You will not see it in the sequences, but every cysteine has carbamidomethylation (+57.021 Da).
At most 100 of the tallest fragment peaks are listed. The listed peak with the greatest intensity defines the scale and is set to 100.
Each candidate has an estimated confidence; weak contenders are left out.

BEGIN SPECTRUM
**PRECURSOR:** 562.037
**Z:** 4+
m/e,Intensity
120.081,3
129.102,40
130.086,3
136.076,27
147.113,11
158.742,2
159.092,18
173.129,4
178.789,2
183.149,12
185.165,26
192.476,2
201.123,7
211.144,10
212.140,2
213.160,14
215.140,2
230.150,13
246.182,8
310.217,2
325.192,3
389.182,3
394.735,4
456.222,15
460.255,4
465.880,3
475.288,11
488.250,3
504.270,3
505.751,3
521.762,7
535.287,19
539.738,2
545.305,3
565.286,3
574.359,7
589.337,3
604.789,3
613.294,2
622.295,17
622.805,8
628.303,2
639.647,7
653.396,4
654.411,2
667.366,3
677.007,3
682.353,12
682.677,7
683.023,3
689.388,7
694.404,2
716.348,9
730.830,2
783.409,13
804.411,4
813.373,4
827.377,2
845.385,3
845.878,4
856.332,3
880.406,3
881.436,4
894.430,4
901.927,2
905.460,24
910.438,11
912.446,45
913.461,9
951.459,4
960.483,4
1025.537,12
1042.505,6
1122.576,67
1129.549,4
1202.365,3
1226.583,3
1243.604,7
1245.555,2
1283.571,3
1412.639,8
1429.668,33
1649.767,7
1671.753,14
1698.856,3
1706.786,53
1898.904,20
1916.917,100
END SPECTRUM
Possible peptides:
1. VTKPLGGYWNSHTDDVTQVK (prob. 99%)
PTMs: none; Formula: C100H153N27O32; Monoisotopic mass: 2244.1175 Da; Cleavages seen: 17 of 19; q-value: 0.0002; Residues the ladder does not order: V1-T2, T17-Q18
Annotated peaks:
* 147.113 = y1 +K
* 246.182 = y2 +V
* 475.288 = y4 +TQ
* 574.359 = y5 +V
* 689.388 = y6 +D
* 804.411 = y7 +D
* 905.460 = y8 +T
* 1042.505 = y9 +H
* 521.762 = y9^2
* 1129.549 = y10 +S
* 565.286 = y10^2
* 1243.604 = y11 +N
* 622.295 = y11^2
* 1429.668 = y12 +W
* 1649.767 = y14 +GY
* 1706.786 = y15 +G
* 910.438 = y16^2 +L
* 1916.917 = y17 +P
* 639.647 = y17^3
* 682.353 = y18^3 +K
* 201.123 = b2 +VT
* 653.396 = b7
* 1671.753 = b15
* 129.102 = y1-H2O
* 130.086 = y1-NH3
* 1226.583 = y11-NH3
* 613.294 = y11-H2O^2
* 1412.639 = y12-NH3
* 845.385 = y15-NH3^2
* 901.927 = y16-NH3^2
* 1898.904 = y17-H2O
* 827.377 = b15-H2O^2
* 173.129 = a2
* 183.149 = internal PL-CO
* 211.144 = internal PL
* 212.140 = internal TK-H2O
* 230.150 = internal TK
* 488.250 = internal PLGGY
* 136.076 = imm Y
* 159.092 = imm W

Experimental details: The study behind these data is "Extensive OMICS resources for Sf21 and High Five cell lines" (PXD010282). The study's record names Spodoptera frugiperda and Trichoplusia ni. Sample details: strain: High Five; material: cells; extract: tryptic peptides, high pH reversed-phase prefractionated; method: MaxQuant Andromeda peak list, HCD FTMS. Proteins were proteolysed with trypsin. The peak lists were processed by MaxQuant, which moves fragments of known charge to their 1+ m/z.